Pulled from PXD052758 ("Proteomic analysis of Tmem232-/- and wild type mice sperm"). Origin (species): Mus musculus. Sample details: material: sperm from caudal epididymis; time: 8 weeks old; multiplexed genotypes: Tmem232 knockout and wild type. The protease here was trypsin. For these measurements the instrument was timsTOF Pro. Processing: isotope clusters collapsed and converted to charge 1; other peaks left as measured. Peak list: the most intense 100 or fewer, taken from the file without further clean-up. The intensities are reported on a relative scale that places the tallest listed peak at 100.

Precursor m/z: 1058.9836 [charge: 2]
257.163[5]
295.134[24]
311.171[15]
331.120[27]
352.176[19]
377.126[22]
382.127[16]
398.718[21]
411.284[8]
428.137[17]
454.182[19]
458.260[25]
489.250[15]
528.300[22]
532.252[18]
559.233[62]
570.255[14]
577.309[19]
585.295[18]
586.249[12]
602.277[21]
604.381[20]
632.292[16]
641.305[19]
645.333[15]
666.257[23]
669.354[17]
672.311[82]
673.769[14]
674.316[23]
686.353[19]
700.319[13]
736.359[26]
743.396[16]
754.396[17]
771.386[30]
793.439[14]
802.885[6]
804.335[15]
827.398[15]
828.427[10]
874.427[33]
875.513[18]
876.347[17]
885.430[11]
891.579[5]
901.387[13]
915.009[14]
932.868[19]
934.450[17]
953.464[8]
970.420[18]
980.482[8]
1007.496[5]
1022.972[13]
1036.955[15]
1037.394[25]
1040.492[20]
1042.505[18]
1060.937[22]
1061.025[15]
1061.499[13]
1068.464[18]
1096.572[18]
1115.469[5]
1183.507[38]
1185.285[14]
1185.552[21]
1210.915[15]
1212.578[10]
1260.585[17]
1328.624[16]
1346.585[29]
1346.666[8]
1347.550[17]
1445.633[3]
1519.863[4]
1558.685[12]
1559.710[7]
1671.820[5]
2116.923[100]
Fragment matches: 1068.464 (y9), 1183.507 (y10 +D), 1346.585 (y11 +Y), 1445.633 (y12 +V), 1671.820 (y14 +IL), 559.233 (b6), 672.311 (b7 +L), 771.386 (b8 +V), 934.450 (b9 +Y), 827.398 (y14-H2O++), 428.137 (b5-H2O), 743.396 (a8)
Likeliest peptide: DSN(deam)GAILVYDVTDEDSFQK
Match confidence: 0.70
Runners-up: anything else (0.30)
Measured neutral mass: 2115.953 Da